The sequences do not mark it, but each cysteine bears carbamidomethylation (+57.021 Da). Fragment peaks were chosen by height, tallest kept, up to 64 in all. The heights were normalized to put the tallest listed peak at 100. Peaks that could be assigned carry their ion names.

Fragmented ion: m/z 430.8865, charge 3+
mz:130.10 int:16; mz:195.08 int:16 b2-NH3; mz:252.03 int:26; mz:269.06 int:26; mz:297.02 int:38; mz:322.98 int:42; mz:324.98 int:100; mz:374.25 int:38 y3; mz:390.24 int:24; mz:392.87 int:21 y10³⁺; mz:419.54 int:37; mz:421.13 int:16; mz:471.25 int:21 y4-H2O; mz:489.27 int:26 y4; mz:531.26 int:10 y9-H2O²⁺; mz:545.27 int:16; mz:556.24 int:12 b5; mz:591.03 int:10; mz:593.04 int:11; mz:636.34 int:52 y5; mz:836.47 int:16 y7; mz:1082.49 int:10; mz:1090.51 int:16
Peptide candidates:
* NPENTVFDAKR, probability 99%
Modifications: none
Mass error: +1.0 ppm
Intensity explained: 35%
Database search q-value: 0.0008
Protein: Endoplasmic reticulum chaperone BiP (Hspa5, P20029)
Measured neutral mass: 1289.638 Da
Order taken from the database: P2-N4, A9-R11

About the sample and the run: Digestion was done with trypsin.